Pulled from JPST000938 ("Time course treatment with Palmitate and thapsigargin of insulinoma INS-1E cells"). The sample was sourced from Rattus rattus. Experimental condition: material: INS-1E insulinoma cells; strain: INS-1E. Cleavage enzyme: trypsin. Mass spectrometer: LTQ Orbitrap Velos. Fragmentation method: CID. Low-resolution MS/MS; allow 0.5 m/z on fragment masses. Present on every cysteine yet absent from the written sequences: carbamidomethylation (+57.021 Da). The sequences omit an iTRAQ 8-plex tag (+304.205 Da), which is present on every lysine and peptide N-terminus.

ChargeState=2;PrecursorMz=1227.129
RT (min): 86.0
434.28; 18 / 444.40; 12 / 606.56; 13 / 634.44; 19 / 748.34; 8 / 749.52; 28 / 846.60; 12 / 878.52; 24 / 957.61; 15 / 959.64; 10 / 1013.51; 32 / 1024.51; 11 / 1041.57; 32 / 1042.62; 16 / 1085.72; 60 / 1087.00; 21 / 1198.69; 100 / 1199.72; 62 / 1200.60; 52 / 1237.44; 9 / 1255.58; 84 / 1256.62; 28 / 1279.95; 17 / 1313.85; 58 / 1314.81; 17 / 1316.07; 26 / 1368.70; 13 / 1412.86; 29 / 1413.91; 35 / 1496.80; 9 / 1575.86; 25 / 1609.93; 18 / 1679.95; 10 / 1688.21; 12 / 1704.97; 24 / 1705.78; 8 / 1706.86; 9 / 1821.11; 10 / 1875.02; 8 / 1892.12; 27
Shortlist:
1. EEADEYVDIGALN[Ammonia-loss]GVFVLGR (confidence 0.70)
Precursor neutral mass: 2452.243 Da
Fragment annotation: b1 = 434.28; y4 = 444.40; a3 = 606.56; b3 = 634.44; b4 = 749.52; b5 = 878.52; y9 = 957.61; a6 = 1013.51; b6-NH3 = 1024.51; b6 = 1041.57; b6+i = 1042.62; y11 = 1085.72; y12 = 1198.69; y12+i = 1199.72; b8 = 1255.58; b8+i = 1256.62; y13 = 1313.85; y13+i = 1314.81; b9 = 1368.70; y14 = 1412.86; b11 = 1496.80; y15 = 1575.86; b12 = 1609.93; y16 = 1704.97; y16+i = 1705.78